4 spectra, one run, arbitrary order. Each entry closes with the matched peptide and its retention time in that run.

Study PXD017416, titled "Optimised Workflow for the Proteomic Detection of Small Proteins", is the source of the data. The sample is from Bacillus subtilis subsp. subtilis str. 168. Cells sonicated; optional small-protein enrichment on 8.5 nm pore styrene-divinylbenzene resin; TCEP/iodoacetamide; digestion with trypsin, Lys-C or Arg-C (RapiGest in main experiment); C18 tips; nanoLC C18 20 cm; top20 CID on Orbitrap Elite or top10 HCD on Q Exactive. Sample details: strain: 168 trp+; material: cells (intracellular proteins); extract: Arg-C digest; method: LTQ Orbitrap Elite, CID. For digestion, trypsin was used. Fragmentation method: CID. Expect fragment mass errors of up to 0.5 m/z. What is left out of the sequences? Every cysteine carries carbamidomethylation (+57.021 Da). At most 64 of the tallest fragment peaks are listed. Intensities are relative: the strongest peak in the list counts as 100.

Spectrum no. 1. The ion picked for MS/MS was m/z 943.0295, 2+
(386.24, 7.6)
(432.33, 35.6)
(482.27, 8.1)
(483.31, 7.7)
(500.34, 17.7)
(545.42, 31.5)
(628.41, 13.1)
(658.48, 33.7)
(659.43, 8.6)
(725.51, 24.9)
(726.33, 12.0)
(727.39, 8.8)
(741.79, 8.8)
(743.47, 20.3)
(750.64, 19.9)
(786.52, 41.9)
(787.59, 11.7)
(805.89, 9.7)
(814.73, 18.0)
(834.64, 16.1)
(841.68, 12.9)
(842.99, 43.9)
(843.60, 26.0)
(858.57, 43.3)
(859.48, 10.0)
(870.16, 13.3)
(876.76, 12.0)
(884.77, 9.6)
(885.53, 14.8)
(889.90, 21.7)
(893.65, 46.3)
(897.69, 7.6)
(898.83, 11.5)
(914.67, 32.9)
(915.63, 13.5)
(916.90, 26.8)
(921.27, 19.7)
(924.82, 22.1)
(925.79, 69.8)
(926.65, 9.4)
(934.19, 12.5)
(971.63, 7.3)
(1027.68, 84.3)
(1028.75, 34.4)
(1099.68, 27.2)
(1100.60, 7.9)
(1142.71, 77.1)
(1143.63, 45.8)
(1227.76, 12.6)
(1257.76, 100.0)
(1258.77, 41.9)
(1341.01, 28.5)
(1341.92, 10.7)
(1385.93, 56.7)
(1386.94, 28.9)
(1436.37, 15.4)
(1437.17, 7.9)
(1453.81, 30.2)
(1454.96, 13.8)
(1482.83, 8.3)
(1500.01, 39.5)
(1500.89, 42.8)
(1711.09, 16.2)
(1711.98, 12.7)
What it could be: {"VTGKNKDDLQQIISAVR": "99%"}
Fragment annotation:
(386.24, 7.6) <b4>
(432.33, 35.6) <y4>
(482.27, 8.1) <b5-H2O>
(483.31, 7.7) <unknown>
(500.34, 17.7) <b5>
(545.42, 31.5) <y5>
(628.41, 13.1) <b6>
(658.48, 33.7) <y6>
(659.43, 8.6) <y6 isotope>
(725.51, 24.9) <b7-H2O>
(726.33, 12.0) <b7-H2O isotope>
(727.39, 8.8) <unknown>
(741.79, 8.8) <unknown>
(743.47, 20.3) <b7>
(750.64, 19.9) <y13^2>
(786.52, 41.9) <y7>
(787.59, 11.7) <y7 isotope>
(805.89, 9.7) <unknown>
(814.73, 18.0) <y14^2>
(834.64, 16.1) <unknown>
(841.68, 12.9) <unknown>
(842.99, 43.9) <y15^2>
(843.60, 26.0) <unknown>
(858.57, 43.3) <b8>
(859.48, 10.0) <b8 isotope>
(870.16, 13.3) <unknown>
(876.76, 12.0) <unknown>
(884.77, 9.6) <y16-H2O^2>
(885.53, 14.8) <unknown>
(889.90, 21.7) <unknown>
(893.65, 46.3) <y16^2>
(897.69, 7.6) <y8-NH3>
(898.83, 11.5) <unknown>
(914.67, 32.9) <y8>
(915.63, 13.5) <y8 isotope>
(916.90, 26.8) <unknown>
(921.27, 19.7) <unknown>
(924.82, 22.1) <unknown>
(925.79, 69.8) <unknown>
(926.65, 9.4) <unknown>
(934.19, 12.5) <precursor-H2O^2>
(971.63, 7.3) <b9>
(1027.68, 84.3) <y9>
(1028.75, 34.4) <y9 isotope>
(1099.68, 27.2) <b10>
(1100.60, 7.9) <b10 isotope>
(1142.71, 77.1) <y10>
(1143.63, 45.8) <y10 isotope>
(1227.76, 12.6) <b11>
(1257.76, 100.0) <y11>
(1258.77, 41.9) <y11 isotope>
(1341.01, 28.5) <unknown>
(1341.92, 10.7) <unknown>
(1385.93, 56.7) <y12>
(1386.94, 28.9) <y12 isotope>
(1436.37, 15.4) <unknown>
(1437.17, 7.9) <unknown>
(1453.81, 30.2) <b13>
(1454.96, 13.8) <b13 isotope>
(1482.83, 8.3) <y13-NH3>
(1500.01, 39.5) <y13>
(1500.89, 42.8) <y13 isotope>
(1711.09, 16.2) <b16>
(1711.98, 12.7) <b16 isotope>
RT (min): 31.1

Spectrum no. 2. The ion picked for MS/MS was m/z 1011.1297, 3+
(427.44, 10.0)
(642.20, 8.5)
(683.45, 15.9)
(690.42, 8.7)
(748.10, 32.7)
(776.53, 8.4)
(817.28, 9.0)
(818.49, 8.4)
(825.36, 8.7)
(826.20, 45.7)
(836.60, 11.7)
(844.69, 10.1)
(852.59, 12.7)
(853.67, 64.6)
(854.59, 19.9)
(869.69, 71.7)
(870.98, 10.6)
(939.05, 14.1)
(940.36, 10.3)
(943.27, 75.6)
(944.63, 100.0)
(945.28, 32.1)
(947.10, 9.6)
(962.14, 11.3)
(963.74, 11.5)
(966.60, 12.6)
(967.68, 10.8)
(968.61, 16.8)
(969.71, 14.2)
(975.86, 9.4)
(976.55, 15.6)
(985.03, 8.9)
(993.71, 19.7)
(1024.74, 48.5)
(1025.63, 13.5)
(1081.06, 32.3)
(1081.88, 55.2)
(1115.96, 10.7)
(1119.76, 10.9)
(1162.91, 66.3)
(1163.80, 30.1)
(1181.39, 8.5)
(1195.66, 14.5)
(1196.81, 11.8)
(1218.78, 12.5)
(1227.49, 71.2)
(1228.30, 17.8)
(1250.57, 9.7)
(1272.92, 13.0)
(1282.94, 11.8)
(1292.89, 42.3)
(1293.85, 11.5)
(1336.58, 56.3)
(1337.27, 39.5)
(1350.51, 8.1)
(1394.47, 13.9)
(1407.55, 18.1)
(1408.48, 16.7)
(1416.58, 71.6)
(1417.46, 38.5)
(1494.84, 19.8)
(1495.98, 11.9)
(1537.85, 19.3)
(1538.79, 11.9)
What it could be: {"SICSMEYIYFSRPDSNIDGINVHSAR": "99%"}
Fragment annotation:
(427.44, 10.0) <unknown>
(642.20, 8.5) <y12^2>
(683.45, 15.9) <y6>
(690.42, 8.7) <b6-H2O>
(748.10, 32.7) <y14^2>
(776.53, 8.4) <unknown>
(817.28, 9.0) <unknown>
(818.49, 8.4) <unknown>
(825.36, 8.7) <unknown>
(826.20, 45.7) <y15^2>
(836.60, 11.7) <y8-NH3>
(844.69, 10.1) <unknown>
(852.59, 12.7) <unknown>
(853.67, 64.6) <y8>
(854.59, 19.9) <y8 isotope>
(869.69, 71.7) <y16^2>
(870.98, 10.6) <unknown>
(939.05, 14.1) <unknown>
(940.36, 10.3) <unknown>
(943.27, 75.6) <y17^2>
(944.63, 100.0) <y24^3>
(945.28, 32.1) <unknown>
(947.10, 9.6) <unknown>
(962.14, 11.3) <unknown>
(963.74, 11.5) <unknown>
(966.60, 12.6) <b8-H2O>
(967.68, 10.8) <unknown>
(968.61, 16.8) <y9>
(969.71, 14.2) <unknown>
(975.86, 9.4) <unknown>
(976.55, 15.6) <unknown>
(985.03, 8.9) <unknown>
(993.71, 19.7) <unknown>
(1024.74, 48.5) <y18^2>
(1025.63, 13.5) <unknown>
(1081.06, 32.3) <y19^2 or b18-H2O^2>
(1081.88, 55.2) <unknown>
(1115.96, 10.7) <unknown>
(1119.76, 10.9) <unknown>
(1162.91, 66.3) <y20^2>
(1163.80, 30.1) <unknown>
(1181.39, 8.5) <unknown>
(1195.66, 14.5) <y11>
(1196.81, 11.8) <y11 isotope>
(1218.78, 12.5) <unknown>
(1227.49, 71.2) <y21^2>
(1228.30, 17.8) <unknown>
(1250.57, 9.7) <unknown>
(1272.92, 13.0) <b22-H2O^2>
(1282.94, 11.8) <unknown>
(1292.89, 42.3) <y22^2>
(1293.85, 11.5) <unknown>
(1336.58, 56.3) <y23^2>
(1337.27, 39.5) <unknown>
(1350.51, 8.1) <b23^2>
(1394.47, 13.9) <unknown>
(1407.55, 18.1) <unknown>
(1408.48, 16.7) <unknown>
(1416.58, 71.6) <y24^2>
(1417.46, 38.5) <unknown>
(1494.84, 19.8) <y14>
(1495.98, 11.9) <y14 isotope>
(1537.85, 19.3) <b12>
(1538.79, 11.9) <b12 isotope>
RT (min): 41.4

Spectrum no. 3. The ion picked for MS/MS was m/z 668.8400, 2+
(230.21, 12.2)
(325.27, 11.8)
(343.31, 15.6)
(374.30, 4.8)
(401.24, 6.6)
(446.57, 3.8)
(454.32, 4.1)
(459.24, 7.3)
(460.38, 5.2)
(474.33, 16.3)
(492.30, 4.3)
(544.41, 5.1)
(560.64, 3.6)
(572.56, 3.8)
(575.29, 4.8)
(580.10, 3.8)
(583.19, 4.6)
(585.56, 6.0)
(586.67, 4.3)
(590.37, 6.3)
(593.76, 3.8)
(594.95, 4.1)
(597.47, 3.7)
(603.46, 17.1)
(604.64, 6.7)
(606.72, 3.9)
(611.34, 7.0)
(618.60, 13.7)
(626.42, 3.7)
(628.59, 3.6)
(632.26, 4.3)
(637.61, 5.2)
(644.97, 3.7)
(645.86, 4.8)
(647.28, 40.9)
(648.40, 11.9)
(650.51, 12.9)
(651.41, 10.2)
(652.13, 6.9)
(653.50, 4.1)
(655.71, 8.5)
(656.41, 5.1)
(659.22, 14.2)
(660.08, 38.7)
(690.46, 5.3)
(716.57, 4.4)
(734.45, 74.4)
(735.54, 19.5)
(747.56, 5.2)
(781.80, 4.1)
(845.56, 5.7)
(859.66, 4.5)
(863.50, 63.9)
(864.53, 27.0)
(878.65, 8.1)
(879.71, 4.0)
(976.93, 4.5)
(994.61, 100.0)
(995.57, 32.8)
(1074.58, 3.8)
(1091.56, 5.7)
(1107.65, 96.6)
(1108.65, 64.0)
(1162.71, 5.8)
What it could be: {"MDQVFIEEVVK": "90%"}
Fragment annotation:
(230.21, 12.2) <unknown>
(325.27, 11.8) <unknown>
(343.31, 15.6) <unknown>
(374.30, 4.8) <unknown>
(401.24, 6.6) <unknown>
(446.57, 3.8) <unknown>
(454.32, 4.1) <unknown>
(459.24, 7.3) <unknown>
(460.38, 5.2) <unknown>
(474.33, 16.3) <b4 or y4>
(492.30, 4.3) <unknown>
(544.41, 5.1) <unknown>
(560.64, 3.6) <unknown>
(572.56, 3.8) <unknown>
(575.29, 4.8) <unknown>
(580.10, 3.8) <unknown>
(583.19, 4.6) <unknown>
(585.56, 6.0) <unknown>
(586.67, 4.3) <unknown>
(590.37, 6.3) <unknown>
(593.76, 3.8) <unknown>
(594.95, 4.1) <unknown>
(597.47, 3.7) <unknown>
(603.46, 17.1) <y5>
(604.64, 6.7) <y5 isotope>
(606.72, 3.9) <unknown>
(611.34, 7.0) <unknown>
(618.60, 13.7) <unknown>
(626.42, 3.7) <unknown>
(628.59, 3.6) <unknown>
(632.26, 4.3) <unknown>
(637.61, 5.2) <unknown>
(644.97, 3.7) <unknown>
(645.86, 4.8) <unknown>
(647.28, 40.9) <unknown>
(648.40, 11.9) <unknown>
(650.51, 12.9) <unknown>
(651.41, 10.2) <unknown>
(652.13, 6.9) <unknown>
(653.50, 4.1) <unknown>
(655.71, 8.5) <unknown>
(656.41, 5.1) <unknown>
(659.22, 14.2) <unknown>
(660.08, 38.7) <precursor-H2O^2>
(690.46, 5.3) <unknown>
(716.57, 4.4) <unknown>
(734.45, 74.4) <b6>
(735.54, 19.5) <b6 isotope>
(747.56, 5.2) <unknown>
(781.80, 4.1) <unknown>
(845.56, 5.7) <unknown>
(859.66, 4.5) <unknown>
(863.50, 63.9) <y7 or b7>
(864.53, 27.0) <unknown>
(878.65, 8.1) <unknown>
(879.71, 4.0) <unknown>
(976.93, 4.5) <unknown>
(994.61, 100.0) <unknown>
(995.57, 32.8) <unknown>
(1074.58, 3.8) <b9-NH3>
(1091.56, 5.7) <b9>
(1107.65, 96.6) <unknown>
(1108.65, 64.0) <unknown>
(1162.71, 5.8) <a10>
RT (min): 19.4

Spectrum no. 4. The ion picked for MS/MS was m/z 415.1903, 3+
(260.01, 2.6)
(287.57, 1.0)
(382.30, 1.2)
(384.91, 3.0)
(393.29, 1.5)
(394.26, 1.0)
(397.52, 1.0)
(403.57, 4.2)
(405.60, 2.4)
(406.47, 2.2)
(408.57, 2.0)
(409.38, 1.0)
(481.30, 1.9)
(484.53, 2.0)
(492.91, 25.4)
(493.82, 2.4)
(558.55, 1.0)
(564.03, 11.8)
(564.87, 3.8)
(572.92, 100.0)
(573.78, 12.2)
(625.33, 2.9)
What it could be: {"VCKACGSYNGK": "99%"}
Fragment annotation:
(260.01, 2.6) <b2>
(287.57, 1.0) <unknown>
(382.30, 1.2) <unknown>
(384.91, 3.0) <unknown>
(393.29, 1.5) <unknown>
(394.26, 1.0) <unknown>
(397.52, 1.0) <unknown>
(403.57, 4.2) <unknown>
(405.60, 2.4) <unknown>
(406.47, 2.2) <unknown>
(408.57, 2.0) <unknown>
(409.38, 1.0) <unknown>
(481.30, 1.9) <unknown>
(484.53, 2.0) <unknown>
(492.91, 25.4) <y9^2>
(493.82, 2.4) <unknown>
(558.55, 1.0) <unknown>
(564.03, 11.8) <y10-H2O^2>
(564.87, 3.8) <unknown>
(572.92, 100.0) <y10^2>
(573.78, 12.2) <unknown>
(625.33, 2.9) <y6>
RT (min): 7.2